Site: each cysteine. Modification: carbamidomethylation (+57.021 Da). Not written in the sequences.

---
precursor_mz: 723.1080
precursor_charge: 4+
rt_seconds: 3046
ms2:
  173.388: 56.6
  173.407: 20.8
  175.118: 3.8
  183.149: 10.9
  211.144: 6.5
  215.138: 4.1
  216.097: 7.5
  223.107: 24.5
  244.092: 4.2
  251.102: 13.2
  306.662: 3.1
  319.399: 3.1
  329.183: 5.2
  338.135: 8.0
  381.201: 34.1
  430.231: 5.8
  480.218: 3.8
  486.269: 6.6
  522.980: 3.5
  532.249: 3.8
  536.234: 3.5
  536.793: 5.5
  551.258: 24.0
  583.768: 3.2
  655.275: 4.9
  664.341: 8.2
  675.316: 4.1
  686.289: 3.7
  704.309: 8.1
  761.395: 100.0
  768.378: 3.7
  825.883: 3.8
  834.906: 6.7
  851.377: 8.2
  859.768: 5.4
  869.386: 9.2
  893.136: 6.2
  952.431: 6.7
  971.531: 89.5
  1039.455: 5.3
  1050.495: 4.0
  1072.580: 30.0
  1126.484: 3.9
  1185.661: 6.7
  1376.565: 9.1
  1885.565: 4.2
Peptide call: SYSPTWFTYNELSQITPLPIAW(+3.99)DR
How sure: 85%
Modified residues: oxidation to kynurenine on W22; Molecular formula: C135H193N31O40; Matched intensity: 72%; Source protein: Periplasmic oligopeptide-binding protein (oppA, A0A0D8FXN5); Taxon: Ferrimicrobium acidiphilum; Residues the ladder does not order: S1-Y2, P4-T5, W6-F7, T8-Q14, P17-L18, W22-D23
Explained peaks: {"761.395": "y6+", "971.531": "y8+", "381.201": "y6++", "1072.580": "y9+", "223.107": "a2+", "551.258": "y4+", "251.102": "b2+", "183.149": "int. PL-CO", "869.386": "b7+", "664.341": "y5+", "851.377": "b7-H2O+", "704.309": "b6-H2O+", "338.135": "b3+", "216.097": "int. SQ", "1185.661": "y10+", "486.269": "y8++", "211.144": "int. PL", "430.231": "int. SQIT", "536.793": "y9++", "329.183": "int. LSQ", "244.092": "int. NE", "215.138": "int. IT", "175.118": "y1+", "480.218": "y3+", "536.234": "b5+"}

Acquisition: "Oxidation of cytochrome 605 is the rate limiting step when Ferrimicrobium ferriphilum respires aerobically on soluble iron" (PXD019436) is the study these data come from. Taxonomy: Ferrimicrobium acidiphilum DSM 19497. Recorded for this sample: run type: fraction series; strain: DSM 19497; material: cells; fraction: basic reverse phase fraction 05. The protease here was trypsin. Fragment spectra were generated by HCD and measured on Orbitrap Fusion.